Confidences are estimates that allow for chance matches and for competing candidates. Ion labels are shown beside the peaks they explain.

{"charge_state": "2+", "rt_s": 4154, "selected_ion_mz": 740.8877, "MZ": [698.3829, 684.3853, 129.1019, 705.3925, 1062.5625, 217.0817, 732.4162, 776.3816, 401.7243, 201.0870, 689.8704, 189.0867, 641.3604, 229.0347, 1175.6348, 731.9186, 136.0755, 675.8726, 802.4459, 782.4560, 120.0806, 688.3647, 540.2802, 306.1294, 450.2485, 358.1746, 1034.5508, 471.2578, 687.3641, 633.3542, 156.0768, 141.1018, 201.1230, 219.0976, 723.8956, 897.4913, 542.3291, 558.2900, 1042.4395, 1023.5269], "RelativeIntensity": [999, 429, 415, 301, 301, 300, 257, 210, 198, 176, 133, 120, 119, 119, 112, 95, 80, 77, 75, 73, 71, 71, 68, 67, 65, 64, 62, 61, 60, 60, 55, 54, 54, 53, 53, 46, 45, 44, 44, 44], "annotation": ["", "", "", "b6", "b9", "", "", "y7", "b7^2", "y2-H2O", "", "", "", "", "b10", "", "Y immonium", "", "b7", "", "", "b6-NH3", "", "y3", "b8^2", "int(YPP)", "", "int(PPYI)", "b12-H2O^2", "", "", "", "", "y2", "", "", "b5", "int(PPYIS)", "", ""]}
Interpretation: KVTVNYPPYISEA
Reliability: 0.99
Alternatives: none in contention
Mods: none
Formula: C69H105N15O21
Calculated monoisotopic mass: 1479.7609 Da
Error: -0.1 ppm
Backbone bonds with an ion: 7 of 12
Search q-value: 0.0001
Source protein: Neurotrimin (NTM, Q9P121)
Organism: Homo sapiens

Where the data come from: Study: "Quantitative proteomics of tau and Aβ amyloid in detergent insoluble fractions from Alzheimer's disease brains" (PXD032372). In terms of species, the sample is from Homo sapiens. Sample details: material: frontal cortex; clinical group: Alzheimer's disease. Protein cleavage by Lys-N. Fragmentation: HCD; instrument: Orbitrap Eclipse.